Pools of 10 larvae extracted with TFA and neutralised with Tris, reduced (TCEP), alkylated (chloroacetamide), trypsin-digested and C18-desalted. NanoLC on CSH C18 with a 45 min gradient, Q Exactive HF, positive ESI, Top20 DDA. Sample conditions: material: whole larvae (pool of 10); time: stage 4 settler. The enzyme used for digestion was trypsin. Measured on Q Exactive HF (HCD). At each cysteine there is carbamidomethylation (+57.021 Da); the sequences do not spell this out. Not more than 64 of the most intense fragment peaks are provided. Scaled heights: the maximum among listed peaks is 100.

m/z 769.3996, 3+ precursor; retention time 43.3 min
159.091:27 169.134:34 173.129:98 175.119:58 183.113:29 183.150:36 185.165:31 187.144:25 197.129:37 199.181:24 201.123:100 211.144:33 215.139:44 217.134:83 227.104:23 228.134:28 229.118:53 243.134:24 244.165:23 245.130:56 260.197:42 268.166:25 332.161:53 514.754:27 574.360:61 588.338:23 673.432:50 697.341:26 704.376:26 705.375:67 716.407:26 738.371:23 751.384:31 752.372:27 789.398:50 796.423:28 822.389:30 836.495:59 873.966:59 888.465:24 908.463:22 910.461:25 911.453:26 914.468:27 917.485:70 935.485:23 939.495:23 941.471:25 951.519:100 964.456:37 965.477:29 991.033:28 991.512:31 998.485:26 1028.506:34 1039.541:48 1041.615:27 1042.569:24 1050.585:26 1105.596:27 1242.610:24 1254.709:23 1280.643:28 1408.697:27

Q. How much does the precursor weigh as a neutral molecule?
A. Evaluating 3 × (m/z − 1.00728) gives 2305.177 Da.

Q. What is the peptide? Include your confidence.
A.
1) LDPFSPLKQDDVDYVTNVLK (prob. 99%)

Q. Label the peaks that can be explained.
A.
- a2, 201.12
- b2, 229.12
- y2, 260.20
- internal PFS, 332.16
- y5, 574.36
- y6, 673.43
- y7, 836.50
- y15++, 873.97
- y16-H2O++, 908.46
- y16++, 917.49
- y8, 951.52
- b17-H2O++, 965.48
- y17++, 991.03
- y18++, 1039.54
- y9, 1050.59
- y11, 1280.64
- y12, 1408.70

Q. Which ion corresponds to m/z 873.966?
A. It is y15++ at m/z 873.966: the last 15 residues (PLKQDDVDYVTNVLK), charge 2+.

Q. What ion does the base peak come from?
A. Ion a2 is the peak at m/z 201.123: the first 2 residues (LD), charge 1+, minus CO.